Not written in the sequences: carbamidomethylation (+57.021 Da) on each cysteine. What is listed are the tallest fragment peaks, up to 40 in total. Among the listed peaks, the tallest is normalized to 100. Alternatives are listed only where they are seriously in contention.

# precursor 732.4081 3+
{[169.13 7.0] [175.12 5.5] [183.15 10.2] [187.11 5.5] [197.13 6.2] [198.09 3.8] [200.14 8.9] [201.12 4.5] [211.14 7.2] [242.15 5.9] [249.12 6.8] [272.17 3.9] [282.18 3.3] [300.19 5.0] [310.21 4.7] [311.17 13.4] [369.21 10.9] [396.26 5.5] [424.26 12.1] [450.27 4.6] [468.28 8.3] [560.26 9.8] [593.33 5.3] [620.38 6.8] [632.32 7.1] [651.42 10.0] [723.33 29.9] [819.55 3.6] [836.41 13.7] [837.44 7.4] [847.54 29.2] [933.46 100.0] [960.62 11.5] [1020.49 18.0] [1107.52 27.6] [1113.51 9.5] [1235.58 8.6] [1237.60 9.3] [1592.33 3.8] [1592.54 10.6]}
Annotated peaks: y1 +R = 175.12 | y2 +P = 272.17 | y4 +CQ = 560.26 | y5 +Y = 723.33 | y6 +L = 836.41 | y7 +P = 933.46 | y8 +S = 1020.49 | y9 +S = 1107.52 | y10 +Q = 1235.58 | b6 = 651.42 | b8 +PV = 847.54 | b9 +L = 960.62 | b2-NH3 = 211.14 | a8 = 819.55 | int(VP-CO) = 169.13 | int(VP) = 197.13 | int(LQ) = 242.15 | int(LPV) = 310.21 | int(PVN) = 311.17 | int(PVNL) = 424.26 | int(PVNLPV) = 620.38
Possible peptides: {"KVPVNLPVLQSSPLYCQPR": "secure, 99%"}
Modified residues: only the fixed ones | Calculated mass: 2194.1932 Da | Precursor error: +4.2 ppm | Explained intensity: 72% | Bonds covered: 11 of 18 | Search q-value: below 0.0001 | Source protein: CUE domain-containing protein (G4VPA5) | Stretches of unproven order: K1-L6, P7-V8, C16-Q17

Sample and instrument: In terms of species, the sample is from Schistosoma mansoni. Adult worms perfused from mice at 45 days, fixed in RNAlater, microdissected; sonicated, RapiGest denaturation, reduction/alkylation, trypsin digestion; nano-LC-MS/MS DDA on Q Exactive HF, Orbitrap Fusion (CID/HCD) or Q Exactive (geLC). Sample conditions: material: esophageal fragment; time: adult, 45 days after mouse infection. Cleaved with trypsin.